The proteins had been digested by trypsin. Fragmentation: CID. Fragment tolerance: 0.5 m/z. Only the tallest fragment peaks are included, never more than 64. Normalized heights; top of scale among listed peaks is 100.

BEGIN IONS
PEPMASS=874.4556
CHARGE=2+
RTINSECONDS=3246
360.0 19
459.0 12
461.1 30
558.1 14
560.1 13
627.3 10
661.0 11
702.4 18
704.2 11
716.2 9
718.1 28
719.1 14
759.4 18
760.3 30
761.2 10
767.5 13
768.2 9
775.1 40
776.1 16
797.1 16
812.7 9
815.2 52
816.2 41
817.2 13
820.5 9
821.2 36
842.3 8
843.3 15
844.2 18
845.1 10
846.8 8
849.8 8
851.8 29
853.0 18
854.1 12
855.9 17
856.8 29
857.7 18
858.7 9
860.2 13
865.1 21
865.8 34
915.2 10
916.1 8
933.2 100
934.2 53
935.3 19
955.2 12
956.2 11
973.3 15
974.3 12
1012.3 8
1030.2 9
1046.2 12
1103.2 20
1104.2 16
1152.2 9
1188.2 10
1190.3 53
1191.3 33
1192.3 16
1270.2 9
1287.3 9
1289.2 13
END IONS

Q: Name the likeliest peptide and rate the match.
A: VDMLVSGIGTGGTVTGAGR (prob. 99%)

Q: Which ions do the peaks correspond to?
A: 933.2 y11 | 1190.3 y14 | 934.2 y11 iso1 | 815.2 b8 | 775.1 y9 | 1191.3 y14 iso1 | 461.1 y5 | 718.1 y8 | 865.1 parent-18(2+) | 1103.2 y13 | 360.0 y4 | 776.1 y9 iso1 | 1104.2 y13 iso1 | 797.1 b8-18 | 973.3 b10 | 558.1 b5 | 719.1 y8 iso1 | 560.1 y6 | 459.0 b4 | 955.2 b10-18 | 1046.2 y12 | 974.3 b10 iso1 | 661.0 y7 | 915.2 y11-18 | 1188.2 b13 | 1287.3 b14 | 1030.2 b11 | 1012.3 b11-18

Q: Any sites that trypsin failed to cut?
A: None were missed.

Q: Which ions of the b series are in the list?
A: b4, b5, b8, b10, b11, b13 and b14.

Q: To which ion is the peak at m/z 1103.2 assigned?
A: The signal at m/z 1103.2 is annotated y13: the last 13 residues (GIGTGGTVTGAGR), charge 1+.

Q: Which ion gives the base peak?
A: What appears at m/z 933.2 is y11, namely the last 11 residues (GTGGTVTGAGR), charge 1+.